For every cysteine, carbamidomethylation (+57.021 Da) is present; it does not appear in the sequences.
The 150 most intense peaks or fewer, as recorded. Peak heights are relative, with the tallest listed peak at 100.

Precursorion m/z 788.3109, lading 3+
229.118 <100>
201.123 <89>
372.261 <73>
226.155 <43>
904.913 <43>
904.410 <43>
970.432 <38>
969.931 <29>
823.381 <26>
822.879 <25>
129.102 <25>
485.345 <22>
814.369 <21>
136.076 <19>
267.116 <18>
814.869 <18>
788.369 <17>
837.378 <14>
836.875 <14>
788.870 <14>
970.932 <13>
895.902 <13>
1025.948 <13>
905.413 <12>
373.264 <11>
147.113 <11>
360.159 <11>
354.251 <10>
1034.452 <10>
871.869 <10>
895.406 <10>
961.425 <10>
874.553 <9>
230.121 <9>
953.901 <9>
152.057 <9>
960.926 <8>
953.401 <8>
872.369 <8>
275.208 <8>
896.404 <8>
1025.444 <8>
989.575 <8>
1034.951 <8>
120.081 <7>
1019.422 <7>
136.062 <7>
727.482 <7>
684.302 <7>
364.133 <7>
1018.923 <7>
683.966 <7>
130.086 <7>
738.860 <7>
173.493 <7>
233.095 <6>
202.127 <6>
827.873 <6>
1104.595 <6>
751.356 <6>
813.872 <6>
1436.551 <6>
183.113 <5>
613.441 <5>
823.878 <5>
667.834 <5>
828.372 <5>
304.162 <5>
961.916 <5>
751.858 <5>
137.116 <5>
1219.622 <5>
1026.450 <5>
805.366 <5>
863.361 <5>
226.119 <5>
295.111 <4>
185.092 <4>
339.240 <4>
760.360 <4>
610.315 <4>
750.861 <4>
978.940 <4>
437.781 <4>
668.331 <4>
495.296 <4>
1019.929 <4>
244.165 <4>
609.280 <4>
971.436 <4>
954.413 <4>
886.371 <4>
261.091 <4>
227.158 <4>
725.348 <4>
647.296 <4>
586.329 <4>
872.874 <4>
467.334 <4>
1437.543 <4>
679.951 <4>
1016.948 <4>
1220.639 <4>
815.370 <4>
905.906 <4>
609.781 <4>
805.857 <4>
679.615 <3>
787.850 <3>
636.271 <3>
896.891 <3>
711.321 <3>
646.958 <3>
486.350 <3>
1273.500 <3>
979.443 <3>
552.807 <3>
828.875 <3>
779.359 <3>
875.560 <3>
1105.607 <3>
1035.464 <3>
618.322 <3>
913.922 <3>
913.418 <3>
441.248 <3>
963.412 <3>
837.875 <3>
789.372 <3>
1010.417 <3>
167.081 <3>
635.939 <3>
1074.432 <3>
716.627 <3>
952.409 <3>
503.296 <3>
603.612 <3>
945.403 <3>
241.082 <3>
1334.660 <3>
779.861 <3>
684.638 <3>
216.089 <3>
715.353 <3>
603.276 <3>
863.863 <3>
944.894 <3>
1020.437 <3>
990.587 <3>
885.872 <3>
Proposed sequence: VEMYS[+79.9663]GS[+79.9663]DDDDDFNKLPKK 0.95
Mods: phosphorylation on S5 and phosphorylation on S7
Molecular formula: C94H145N23O42P2S
Calculated mass: 2361.9113 Da
Mass error: -0.2 ppm
Matched intensity: 47%
Backbone bonds with an ion: 14 of 18
Taxon: Homo sapiens
Stretches of unproven order: V1-E2, Y4-S7
Matched peaks: 120.081 = imm F, 129.102 = y1-H2O, 130.086 = y1-NH3, 136.076 = imm Y, 147.113 = y1, 201.123 = a2, 202.127 = a2 M+1, 226.155 = PK internal, 227.158 = PK internal M+1, 229.118 = b2, 230.121 = b2 M+1, 233.095 = EM-CO internal, 261.091 = EM internal, 267.116 = MY-CO internal, 275.208 = y2, 295.111 = MY internal, 339.240 = KLP internal, 354.251 = y3-H2O, 360.159 = b3, 372.261 = y3, 373.264 = y3 M+1, 437.781 = y7++, 467.334 = y4-H2O, 485.345 = y4, 486.350 = y4 M+1, 495.296 = y8++, 503.296 = FNKL internal, 552.807 = y9++, 610.315 = y10++, 613.441 = y5, 667.834 = y11++, 668.331 = y11++ M+1, 725.348 = y12++, 727.482 = y6, 871.869 = y15-H3PO4++, 872.369 = y15-H3PO4++ M+1, 872.874 = y15-H3PO4++ M+2, 874.553 = y7, 875.560 = y7 M+1, 953.401 = y16-H3PO4++, 953.901 = y16-H3PO4++ M+1, 954.413 = y16-H3PO4++ M+2, 989.575 = y8, 990.587 = y8 M+1, 1018.923 = y17-H3PO4++, 1019.422 = y17-H3PO4++ M+1, 1019.929 = y17-H3PO4++ M+2, 1020.437 = y17-H3PO4++ M+3, 1219.622 = y10, 1220.639 = y10 M+1, 1334.660 = y11

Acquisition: The sample was sourced from Homo sapiens. Human Hsp90β phosphorylation at two linker serines was measured in cultured cell lines by targeted mass spectrometry, and compared across stresses, drugs and cellular compartments. Wild type and a non-phosphorylatable double alanine mutant were also compared for interacting proteins. Mass spectrometer: Orbitrap Fusion.